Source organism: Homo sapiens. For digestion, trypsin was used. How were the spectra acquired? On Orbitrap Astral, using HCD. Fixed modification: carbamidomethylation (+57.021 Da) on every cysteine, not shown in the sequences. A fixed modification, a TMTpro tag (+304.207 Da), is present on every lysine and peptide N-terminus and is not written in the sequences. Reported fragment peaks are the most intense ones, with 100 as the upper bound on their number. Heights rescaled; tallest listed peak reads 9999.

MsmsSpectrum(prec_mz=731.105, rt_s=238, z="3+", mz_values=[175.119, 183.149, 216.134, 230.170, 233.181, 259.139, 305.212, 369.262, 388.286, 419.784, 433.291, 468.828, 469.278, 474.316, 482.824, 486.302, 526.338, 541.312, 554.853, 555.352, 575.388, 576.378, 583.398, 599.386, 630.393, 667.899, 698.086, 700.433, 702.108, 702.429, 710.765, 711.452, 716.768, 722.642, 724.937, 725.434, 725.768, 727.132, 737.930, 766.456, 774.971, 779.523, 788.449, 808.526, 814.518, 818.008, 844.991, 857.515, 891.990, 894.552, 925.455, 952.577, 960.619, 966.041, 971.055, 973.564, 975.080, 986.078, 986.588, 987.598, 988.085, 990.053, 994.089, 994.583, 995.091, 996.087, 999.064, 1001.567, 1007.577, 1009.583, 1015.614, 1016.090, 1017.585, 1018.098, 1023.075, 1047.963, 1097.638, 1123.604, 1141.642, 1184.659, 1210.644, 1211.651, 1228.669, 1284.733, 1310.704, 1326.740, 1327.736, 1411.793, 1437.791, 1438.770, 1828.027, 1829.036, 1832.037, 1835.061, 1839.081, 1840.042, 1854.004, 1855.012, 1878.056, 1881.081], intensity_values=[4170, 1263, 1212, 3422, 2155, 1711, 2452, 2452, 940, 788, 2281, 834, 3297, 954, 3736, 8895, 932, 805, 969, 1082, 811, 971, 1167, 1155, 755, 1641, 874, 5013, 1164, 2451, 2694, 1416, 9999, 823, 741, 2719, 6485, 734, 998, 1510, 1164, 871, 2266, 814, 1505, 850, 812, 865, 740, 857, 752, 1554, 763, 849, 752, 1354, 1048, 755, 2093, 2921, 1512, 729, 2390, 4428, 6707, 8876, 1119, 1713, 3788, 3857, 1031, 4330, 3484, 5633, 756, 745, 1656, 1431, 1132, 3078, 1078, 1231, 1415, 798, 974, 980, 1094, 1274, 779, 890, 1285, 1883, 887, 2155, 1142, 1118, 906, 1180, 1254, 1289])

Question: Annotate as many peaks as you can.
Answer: 175.119 [y1]; 486.302 [y4]; 599.386 [y5]; 700.433 [y6]; 857.515 [y7]; 1326.740 [y12]; 369.262 [b1(2+)]; 433.291 [b2(2+)]; 482.824 [b3(2+)]; 526.338 [b4(2+)]; 554.853 [b5(2+)]; 667.899 [b7(2+)]; 259.139 [y2-NH3]; 469.278 [y4-NH3]; 1123.604 [y10-NH3]; 1210.644 [y11-NH3]; 474.316 [b3-NH3(2+)]; 737.930 [b8-NH3(2+)]; 788.449 [b9-NH3(2+)]; 844.991 [b10-NH3(2+)]; 725.434 [prec-NH3(3+)]; 305.212 [intact tag]; 555.352 [b5(2+) 13C]; 725.768 [prec-NH3(3+) 13C]; 1211.651 [y11-NH3 13C]; 1327.736 [y12 13C]

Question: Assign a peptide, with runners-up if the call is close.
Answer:
  KQVSGPER[Deamidated]TIPITR: 90%

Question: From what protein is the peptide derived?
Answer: Alpha-crystallin B chain (CRYAB, P02511), residues 150 to 163.

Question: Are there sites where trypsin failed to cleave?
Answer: missed=1; after K1.

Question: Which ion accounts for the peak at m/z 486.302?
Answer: The ion y4 accounts for m/z 486.302: the last 4 residues (PITR), charge 1+.

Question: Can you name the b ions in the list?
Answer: b1, b2, b3, b4, b5 and b7.